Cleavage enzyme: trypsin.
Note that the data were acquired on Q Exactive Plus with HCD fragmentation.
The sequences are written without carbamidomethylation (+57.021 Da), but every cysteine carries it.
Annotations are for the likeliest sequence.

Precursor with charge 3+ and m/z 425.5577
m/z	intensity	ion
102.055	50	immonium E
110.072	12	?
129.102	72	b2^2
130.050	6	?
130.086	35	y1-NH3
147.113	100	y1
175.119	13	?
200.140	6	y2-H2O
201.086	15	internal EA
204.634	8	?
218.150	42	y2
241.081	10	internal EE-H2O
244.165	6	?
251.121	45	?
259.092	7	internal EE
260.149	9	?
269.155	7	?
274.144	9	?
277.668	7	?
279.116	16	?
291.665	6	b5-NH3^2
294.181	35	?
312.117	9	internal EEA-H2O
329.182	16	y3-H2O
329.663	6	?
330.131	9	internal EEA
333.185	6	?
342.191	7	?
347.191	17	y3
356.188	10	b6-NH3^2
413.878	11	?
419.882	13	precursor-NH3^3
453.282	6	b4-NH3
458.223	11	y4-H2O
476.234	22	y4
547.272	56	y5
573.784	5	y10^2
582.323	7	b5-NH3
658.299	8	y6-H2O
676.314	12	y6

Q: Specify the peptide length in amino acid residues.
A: 11 residues long.

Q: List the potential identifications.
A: KKVNEEAEEAK, 99%

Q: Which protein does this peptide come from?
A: Uncharacterized protein (AXG93_1027s1030, A0A176W3B3), residues 118 to 128.

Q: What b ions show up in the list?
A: b2.